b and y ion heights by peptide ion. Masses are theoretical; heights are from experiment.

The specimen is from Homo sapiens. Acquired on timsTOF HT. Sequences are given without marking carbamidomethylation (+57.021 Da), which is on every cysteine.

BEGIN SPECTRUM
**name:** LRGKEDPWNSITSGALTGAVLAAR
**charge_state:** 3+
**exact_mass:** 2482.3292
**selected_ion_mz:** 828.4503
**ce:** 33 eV
mz,Rel. Int.,Annotation
600.383,56.6,y6+
657.404,73.5,y7+
699.362,73.5,b12++
699.378,53.7,b6+
758.452,20.6,y8+
871.536,100.0,y9+
1027.537,41.2,b20++
1084.079,46.3,b21++
END SPECTRUM

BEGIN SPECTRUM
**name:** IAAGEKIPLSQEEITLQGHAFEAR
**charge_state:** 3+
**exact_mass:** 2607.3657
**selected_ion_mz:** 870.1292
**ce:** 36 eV
mz,Rel. Int.,Annotation
522.267,36.5,y4+
570.325,27.5,b6+
621.833,55.1,y11++
683.409,52.8,b7+
730.363,83.7,y6+
787.385,24.7,y7+
915.443,38.8,y8+
1044.060,50.6,b20++
1117.594,35.4,b21++
1129.575,15.2,y10+
1177.111,43.3,y21++
1212.630,100.0,y22++
1366.721,23.6,b13+
END SPECTRUM

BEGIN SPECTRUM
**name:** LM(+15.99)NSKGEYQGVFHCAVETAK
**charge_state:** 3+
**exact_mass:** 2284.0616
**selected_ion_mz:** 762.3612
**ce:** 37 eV
mz,Rel. Int.,Annotation
448.240,28.1,y4+
534.245,63.0,b9++
776.361,35.6,b7+
778.376,62.3,y7+
834.369,100.0,b14++
915.435,32.9,y8+
1062.504,30.1,y9+
1067.483,28.1,b9+
1370.641,24.7,b12+
END SPECTRUM

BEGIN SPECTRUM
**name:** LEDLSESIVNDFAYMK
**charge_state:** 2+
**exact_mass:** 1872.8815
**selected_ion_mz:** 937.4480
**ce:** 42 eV
mz,Rel. Int.,Annotation
243.134,64.5,b2+
358.161,100.0,b3+
471.245,84.1,b4+
512.254,71.0,y4+
558.277,43.0,b5+
687.320,58.0,b6+
774.349,41.1,y6+
774.352,36.5,b7+
888.392,57.0,y7+
987.460,41.1,y8+
1187.577,31.8,y10+
1316.619,27.1,y11+
1403.651,25.2,y12+
END SPECTRUM